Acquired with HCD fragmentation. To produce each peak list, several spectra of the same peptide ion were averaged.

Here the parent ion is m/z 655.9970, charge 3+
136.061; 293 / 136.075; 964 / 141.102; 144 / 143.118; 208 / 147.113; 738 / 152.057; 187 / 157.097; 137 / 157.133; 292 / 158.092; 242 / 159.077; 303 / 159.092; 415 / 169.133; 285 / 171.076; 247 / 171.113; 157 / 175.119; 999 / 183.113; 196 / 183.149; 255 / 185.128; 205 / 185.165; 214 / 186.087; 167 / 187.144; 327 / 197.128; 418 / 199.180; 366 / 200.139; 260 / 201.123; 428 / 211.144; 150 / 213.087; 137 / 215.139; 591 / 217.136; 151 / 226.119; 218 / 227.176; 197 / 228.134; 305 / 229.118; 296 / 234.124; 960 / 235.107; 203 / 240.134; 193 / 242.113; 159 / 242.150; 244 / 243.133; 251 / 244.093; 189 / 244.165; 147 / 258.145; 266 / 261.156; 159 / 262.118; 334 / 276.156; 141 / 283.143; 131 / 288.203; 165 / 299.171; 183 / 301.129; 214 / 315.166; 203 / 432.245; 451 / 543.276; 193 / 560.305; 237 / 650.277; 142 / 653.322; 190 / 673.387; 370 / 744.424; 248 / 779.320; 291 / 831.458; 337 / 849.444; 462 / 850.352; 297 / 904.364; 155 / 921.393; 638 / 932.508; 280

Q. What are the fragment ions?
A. y(1) +K at 147.11 | y(2) +E at 276.16 | y(4) +GV at 432.25 | y(5) +Q at 560.31 | y(6) +L at 673.39 | y(7) +A at 744.42 | y(8) +S at 831.46 | y(9) +T at 932.51 | b(2) +KA at 200.14 | b(3) +D at 315.17 | b(6) +YGD at 650.28 | b(7) +E at 779.32 | b(8) +A at 850.35 | b(9) +A at 921.39 | y(2)-H2O at 258.15 | y(5)-NH3 at 543.28 | b(2)-NH3 at 183.11 | b(9)-NH3 at 904.36 | internal-LQG at 299.17 | Y immonium at 136.08

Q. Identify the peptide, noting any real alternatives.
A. KADYGDEAALTSALQGVEK
Match probability: 0.99
Next best: -

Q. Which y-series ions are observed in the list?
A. y1, y2, y4, y5, y6, y7, y8 and y9.